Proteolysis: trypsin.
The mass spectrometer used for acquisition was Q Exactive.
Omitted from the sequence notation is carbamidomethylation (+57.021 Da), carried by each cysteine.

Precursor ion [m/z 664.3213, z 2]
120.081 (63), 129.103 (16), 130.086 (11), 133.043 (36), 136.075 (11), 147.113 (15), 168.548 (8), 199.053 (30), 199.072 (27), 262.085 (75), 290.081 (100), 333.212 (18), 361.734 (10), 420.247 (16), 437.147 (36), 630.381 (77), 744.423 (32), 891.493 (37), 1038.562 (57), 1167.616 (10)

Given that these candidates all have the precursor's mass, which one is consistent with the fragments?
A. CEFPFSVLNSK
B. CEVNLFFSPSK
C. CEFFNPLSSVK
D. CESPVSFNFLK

C, peptide CEFFNPLSSVK.

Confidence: almost certain, 99%
Ions assigned: {"imm(F)": 120.081, "y1-H2O": 129.103, "y1-NH3": 130.086, "a1": 133.043, "y1": 147.113, "a2": 262.085, "b2": 290.081, "y3": 333.212, "y4": 420.247, "b3": 437.147, "y6": 630.381, "y7": 744.423, "y8": 891.493, "y9": 1038.562, "y10": 1167.616}